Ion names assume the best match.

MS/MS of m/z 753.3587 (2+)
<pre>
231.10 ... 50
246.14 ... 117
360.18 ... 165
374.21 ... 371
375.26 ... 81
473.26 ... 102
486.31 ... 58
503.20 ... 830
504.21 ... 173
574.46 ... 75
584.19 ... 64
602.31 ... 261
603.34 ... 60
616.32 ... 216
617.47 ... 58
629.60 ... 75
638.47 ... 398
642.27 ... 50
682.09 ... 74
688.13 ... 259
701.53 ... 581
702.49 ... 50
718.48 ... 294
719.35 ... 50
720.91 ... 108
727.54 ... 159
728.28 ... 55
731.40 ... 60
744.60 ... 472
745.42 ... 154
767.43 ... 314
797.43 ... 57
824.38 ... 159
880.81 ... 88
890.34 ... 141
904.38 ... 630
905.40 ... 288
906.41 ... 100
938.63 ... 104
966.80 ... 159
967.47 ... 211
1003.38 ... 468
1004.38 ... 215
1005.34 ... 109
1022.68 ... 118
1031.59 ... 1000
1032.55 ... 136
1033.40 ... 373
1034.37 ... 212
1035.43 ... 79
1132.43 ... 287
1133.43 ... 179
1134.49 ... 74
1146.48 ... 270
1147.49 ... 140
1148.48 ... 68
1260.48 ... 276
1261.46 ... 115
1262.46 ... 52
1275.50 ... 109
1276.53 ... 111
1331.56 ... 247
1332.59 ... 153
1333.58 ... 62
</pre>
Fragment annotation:
y2: 246.14
y3: 374.21
y4: 503.20
y5: 616.32
y7: 904.38
y8: 1033.40
y9: 1146.48
y10: 1275.50
y10++: 638.47
b2: 231.10
b3: 360.18
b4: 473.26
b5: 602.31
b7: 890.34
b8: 1003.38
b9: 1132.43
b10: 1260.48
b11: 1331.56
y4-NH3: 486.31
b5-H2O: 584.19
prec-H2O++: 744.60
y3 13C: 375.26
y4 13C: 504.21
b5 13C: 603.34
y5 13C: 617.47
y7 13C: 905.40
b8 13C: 1004.38
y8 13C: 1034.37
b9 13C: 1133.43
y9 13C: 1147.49
b10 13C: 1261.46
b11 13C: 1332.59
Match: MVELEC[Carbamidomethyl]QIEQAR
Estimated probability: 99%
Calculated mass: 1504.7014 Da
Mass error: +1.0 ppm
Share of listed intensity explained: 60%
Bonds covered: 9 of 11
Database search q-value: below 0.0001
Precursor neutral mass: 1504.703 Da

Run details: Organism: Eubacterium limosum. Sample details: strain: ATCC 8486; genome: CP019962.1; material: cells; treatment: gamma-butyrobetaine as growth substrate; dose: 50 mM; medium: defined anaerobic low salt medium. Enzyme: trypsin. Mass spectrometer: Orbitrap Fusion. MS2 resolution: low (0.5 m/z tolerance).